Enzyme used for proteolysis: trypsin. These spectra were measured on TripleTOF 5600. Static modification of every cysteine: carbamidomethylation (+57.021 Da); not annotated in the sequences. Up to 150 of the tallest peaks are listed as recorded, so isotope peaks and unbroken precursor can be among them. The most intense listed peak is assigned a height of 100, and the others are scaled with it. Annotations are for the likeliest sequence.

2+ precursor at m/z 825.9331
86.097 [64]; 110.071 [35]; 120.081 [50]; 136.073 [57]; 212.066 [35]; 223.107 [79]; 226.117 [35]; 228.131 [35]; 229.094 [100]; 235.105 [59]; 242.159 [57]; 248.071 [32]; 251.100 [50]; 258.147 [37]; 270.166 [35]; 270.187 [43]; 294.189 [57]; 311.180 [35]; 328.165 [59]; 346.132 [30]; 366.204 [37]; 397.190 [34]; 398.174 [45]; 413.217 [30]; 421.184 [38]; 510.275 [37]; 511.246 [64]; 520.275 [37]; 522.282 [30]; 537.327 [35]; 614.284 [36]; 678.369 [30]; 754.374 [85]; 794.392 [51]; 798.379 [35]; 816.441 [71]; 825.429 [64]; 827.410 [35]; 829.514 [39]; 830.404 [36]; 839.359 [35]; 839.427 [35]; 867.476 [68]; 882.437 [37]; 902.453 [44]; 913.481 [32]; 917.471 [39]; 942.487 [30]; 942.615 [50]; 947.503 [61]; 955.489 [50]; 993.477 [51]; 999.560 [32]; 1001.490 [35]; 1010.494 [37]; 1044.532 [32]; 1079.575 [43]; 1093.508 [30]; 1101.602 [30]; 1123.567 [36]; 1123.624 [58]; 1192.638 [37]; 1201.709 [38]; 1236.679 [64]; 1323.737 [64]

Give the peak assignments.
L/I immonium 86.097
F immonium 120.081
b2-NH3 212.066
b2 229.094
b3 328.165
b4-H2O 397.190
b4-NH3 398.174
b5-H2O 510.275
b5-NH3 511.246
y4 522.282
b8-NH3 839.427
y7 882.437
y8-NH3 993.477
y8 1010.494
y9 1123.567
y10 1236.679

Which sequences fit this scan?
#1 NNVSLLQSCIDLFK, probability 0.99

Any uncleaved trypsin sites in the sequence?
No missed cleavages.

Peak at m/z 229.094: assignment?
The ion b2 gives the peak at m/z 229.094; it corresponds to the first 2 residues (NN), charge 1+.

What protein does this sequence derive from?
Sorting nexin-5 (SNX5, Q9Y5X3), residues 389 to 402.

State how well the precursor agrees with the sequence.
Calculation gives m/z 825.9296, hence an error of +4.2 ppm.